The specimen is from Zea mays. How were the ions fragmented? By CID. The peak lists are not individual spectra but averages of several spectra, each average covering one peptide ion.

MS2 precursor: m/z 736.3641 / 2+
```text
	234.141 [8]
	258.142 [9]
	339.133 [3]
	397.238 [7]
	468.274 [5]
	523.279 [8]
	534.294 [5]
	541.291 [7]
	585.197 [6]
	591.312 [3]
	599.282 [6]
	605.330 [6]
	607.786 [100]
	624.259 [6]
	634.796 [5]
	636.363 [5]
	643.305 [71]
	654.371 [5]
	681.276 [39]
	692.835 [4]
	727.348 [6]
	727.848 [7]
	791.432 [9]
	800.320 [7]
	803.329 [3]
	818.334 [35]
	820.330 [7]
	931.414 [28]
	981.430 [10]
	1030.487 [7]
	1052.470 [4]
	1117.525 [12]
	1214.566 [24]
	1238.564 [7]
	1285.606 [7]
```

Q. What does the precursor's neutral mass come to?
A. Using (m/z − 1.00728) × 2, the mass is 1470.714 Da.

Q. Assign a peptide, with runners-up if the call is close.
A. SVAPSVLHGGSMDSK (secure)

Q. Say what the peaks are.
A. 234.141 [y2+], 258.142 [b3+], 339.133 [int. HGGS], 397.238 [int. PSVL], 523.279 [b6-H2O+], 534.294 [int. PSVLH], 541.291 [b6+], 591.312 [int. PSVLHG], 599.282 [y12-NH3++], 607.786 [y12++], 624.259 [y6+], 634.796 [y13-NH3++], 636.363 [b7-H2O+], 643.305 [y13++], 654.371 [b7+], 681.276 [y7+], 692.835 [y14++], 727.348 [p-H2O++], 727.848 [p-NH3++], 791.432 [b8+], 800.320 [y8-H2O+], 818.334 [y8+], 931.414 [y9+], 1030.487 [y10+], 1117.525 [y11+], 1214.566 [y12+], 1238.564 [b13+], 1285.606 [y13+]

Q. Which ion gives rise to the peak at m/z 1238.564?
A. mz=1238.564; ion=b13+; description=the first 13 residues (SVAPSVLHGGSMD), charge 1+

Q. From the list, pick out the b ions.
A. b3, b6, b7, b8 and b13.